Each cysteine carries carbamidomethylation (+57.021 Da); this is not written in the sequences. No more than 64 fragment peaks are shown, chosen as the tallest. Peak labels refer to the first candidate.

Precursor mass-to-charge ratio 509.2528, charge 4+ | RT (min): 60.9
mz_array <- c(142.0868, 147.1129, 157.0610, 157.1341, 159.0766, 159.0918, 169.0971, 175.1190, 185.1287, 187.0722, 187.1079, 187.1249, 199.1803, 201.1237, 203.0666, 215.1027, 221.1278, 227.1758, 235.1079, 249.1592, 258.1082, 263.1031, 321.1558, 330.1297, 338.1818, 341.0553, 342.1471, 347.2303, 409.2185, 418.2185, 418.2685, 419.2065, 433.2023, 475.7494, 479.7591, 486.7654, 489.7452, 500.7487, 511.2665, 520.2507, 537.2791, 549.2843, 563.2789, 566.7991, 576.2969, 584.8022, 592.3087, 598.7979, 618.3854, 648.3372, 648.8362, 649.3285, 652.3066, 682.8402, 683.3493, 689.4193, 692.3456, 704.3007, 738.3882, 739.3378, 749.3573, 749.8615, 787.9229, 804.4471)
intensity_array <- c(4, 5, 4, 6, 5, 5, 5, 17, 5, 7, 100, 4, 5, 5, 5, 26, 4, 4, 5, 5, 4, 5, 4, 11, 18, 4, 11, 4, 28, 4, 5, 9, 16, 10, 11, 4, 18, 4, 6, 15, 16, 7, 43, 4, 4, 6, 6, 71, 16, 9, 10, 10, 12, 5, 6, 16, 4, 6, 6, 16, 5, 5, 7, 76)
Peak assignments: 175.1190 = y1 | 338.1818 = y2 | 409.2185 = y3 | 537.2791 = y4 | 652.3066 = y5 | 739.3378 = y6 | 433.2023 = b7^2 | 489.7452 = b8^2 | 563.2789 = b9^2 | 598.7979 = b10^2 | 648.3372 = b11^2 | 749.3573 = b13^2 | 321.1558 = y2-NH3 | 520.2507 = y4-NH3 | 576.2969 = y10-H2O^2 | 682.8402 = b12-H2O^2 | 342.1471 = internal M(+15.99)PP | 648.8362 = b11^2 isotope | 749.8615 = b13^2 isotope
Leading candidate: RTEM(+15.99)PPHLFAVSDQAYR (prob. 99%)
Formula: C89H136N26O27S
Calculated monoisotopic mass: 2032.9789 Da
Matched intensity: 41%
Bond coverage: 10 of 16
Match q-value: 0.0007
From protein: Unc-54 (WBGene00117763, A0A2A6B7G8)
Location: 146-162
Organism: Pristionchus pacificus
Residues whose order the peaks leave open: R1-H7

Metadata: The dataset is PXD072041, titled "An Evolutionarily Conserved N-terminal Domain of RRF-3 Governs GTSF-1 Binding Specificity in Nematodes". The study covers Caenorhabditis briggsae and Pristionchus pacificus. The sample: material: whole animals (gravid adults); genotype: wild type; treatment: IgG control (rabbit IgG); time: adult; extract: immunoprecipitation. Enzyme used for proteolysis: trypsin. Peptides were fragmented with HCD and the spectra were recorded on Q Exactive Plus.